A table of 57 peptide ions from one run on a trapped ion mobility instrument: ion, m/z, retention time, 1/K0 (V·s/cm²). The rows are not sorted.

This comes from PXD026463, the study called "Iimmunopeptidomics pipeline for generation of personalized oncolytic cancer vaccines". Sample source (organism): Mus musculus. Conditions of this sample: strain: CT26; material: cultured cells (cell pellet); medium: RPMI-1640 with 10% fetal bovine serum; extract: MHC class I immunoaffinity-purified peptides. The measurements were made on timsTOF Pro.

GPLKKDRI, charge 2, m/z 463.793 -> 1/K0 0.838, RT 9.5 min
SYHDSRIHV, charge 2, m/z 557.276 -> 1/K0 0.911, RT 9.2 min
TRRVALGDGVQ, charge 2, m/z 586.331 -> 1/K0 0.922, RT 10.3 min
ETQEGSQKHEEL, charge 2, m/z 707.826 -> 1/K0 0.985, RT 3.7 min
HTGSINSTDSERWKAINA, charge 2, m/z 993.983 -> 1/K0 1.234, RT 13.1 min
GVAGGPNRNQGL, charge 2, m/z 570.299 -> 1/K0 0.897, RT 10.5 min
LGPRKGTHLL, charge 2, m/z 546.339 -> 1/K0 0.907, RT 10.3 min
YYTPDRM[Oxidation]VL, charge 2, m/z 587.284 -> 1/K0 0.917, RT 16.6 min
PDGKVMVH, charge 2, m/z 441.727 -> 1/K0 0.816, RT 11.9 min
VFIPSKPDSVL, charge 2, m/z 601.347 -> 1/K0 0.927, RT 21.6 min
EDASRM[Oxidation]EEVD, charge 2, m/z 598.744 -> 1/K0 0.872, RT 8.5 min
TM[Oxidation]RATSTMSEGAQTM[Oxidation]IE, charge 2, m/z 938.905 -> 1/K0 1.148, RT 13.0 min
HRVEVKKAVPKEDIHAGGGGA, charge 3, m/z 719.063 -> 1/K0 0.937, RT 9.4 min
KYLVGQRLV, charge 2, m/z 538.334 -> 1/K0 0.917, RT 14.4 min
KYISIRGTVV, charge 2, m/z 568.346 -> 1/K0 0.941, RT 15.2 min
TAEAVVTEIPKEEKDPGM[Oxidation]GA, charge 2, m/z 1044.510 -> 1/K0 1.253, RT 15.9 min
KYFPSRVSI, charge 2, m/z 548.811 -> 1/K0 0.881, RT 15.5 min
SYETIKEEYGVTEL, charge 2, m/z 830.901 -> 1/K0 1.071, RT 21.0 min
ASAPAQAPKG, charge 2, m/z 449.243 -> 1/K0 0.801, RT 0.1 min
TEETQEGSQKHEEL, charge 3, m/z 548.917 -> 1/K0 0.868, RT 3.8 min
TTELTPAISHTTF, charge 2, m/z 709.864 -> 1/K0 0.997, RT 20.2 min
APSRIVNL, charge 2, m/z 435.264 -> 1/K0 0.793, RT 15.0 min
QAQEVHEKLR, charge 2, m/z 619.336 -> 1/K0 0.974, RT 9.6 min
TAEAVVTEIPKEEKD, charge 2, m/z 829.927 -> 1/K0 1.154, RT 14.7 min
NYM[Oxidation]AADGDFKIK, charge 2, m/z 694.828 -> 1/K0 1.026, RT 17.0 min
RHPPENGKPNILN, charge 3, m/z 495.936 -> 1/K0 0.828, RT 9.5 min
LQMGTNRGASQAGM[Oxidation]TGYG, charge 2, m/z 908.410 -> 1/K0 1.121, RT 12.7 min
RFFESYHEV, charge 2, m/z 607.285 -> 1/K0 0.949, RT 15.0 min
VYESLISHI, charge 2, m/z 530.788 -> 1/K0 0.908, RT 21.6 min
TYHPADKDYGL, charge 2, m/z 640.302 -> 1/K0 0.966, RT 12.8 min
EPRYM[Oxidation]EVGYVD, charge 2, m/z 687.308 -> 1/K0 0.976, RT 15.8 min
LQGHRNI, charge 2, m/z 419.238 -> 1/K0 0.802, RT 8.8 min
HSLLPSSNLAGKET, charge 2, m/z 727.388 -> 1/K0 1.050, RT 14.7 min
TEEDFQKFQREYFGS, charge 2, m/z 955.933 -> 1/K0 1.144, RT 20.4 min
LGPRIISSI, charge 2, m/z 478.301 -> 1/K0 0.840, RT 20.4 min
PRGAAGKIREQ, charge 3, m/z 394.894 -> 1/K0 0.762, RT 9.1 min
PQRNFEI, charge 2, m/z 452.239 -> 1/K0 0.825, RT 14.8 min
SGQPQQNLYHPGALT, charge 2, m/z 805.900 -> 1/K0 1.073, RT 16.1 min
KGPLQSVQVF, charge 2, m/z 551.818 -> 1/K0 0.913, RT 20.8 min
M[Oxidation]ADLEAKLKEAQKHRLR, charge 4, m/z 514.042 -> 1/K0 0.806, RT 12.0 min
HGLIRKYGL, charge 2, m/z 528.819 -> 1/K0 0.940, RT 11.5 min
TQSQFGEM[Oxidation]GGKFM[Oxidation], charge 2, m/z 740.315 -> 1/K0 1.014, RT 13.5 min
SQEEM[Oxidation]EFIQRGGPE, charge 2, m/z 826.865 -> 1/K0 1.080, RT 14.9 min
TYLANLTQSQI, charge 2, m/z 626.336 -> 1/K0 0.959, RT 23.7 min
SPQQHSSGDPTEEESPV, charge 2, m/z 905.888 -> 1/K0 1.093, RT 12.2 min
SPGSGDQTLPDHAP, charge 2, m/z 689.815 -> 1/K0 0.997, RT 13.5 min
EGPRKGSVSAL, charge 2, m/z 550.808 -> 1/K0 0.886, RT 9.4 min
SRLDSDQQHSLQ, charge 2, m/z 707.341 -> 1/K0 1.002, RT 9.6 min
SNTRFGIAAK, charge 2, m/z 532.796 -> 1/K0 0.893, RT 10.1 min
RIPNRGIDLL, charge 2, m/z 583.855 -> 1/K0 0.932, RT 19.6 min
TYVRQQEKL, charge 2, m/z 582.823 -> 1/K0 0.942, RT 9.6 min
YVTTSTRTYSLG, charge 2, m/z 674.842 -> 1/K0 0.996, RT 14.7 min
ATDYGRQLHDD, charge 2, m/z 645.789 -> 1/K0 0.976, RT 11.5 min
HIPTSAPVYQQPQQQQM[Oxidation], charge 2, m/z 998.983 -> 1/K0 1.177, RT 14.7 min
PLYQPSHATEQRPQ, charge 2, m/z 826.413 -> 1/K0 1.130, RT 11.3 min
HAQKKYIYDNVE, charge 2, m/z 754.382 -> 1/K0 1.050, RT 10.2 min
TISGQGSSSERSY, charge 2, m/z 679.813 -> 1/K0 0.964, RT 9.6 min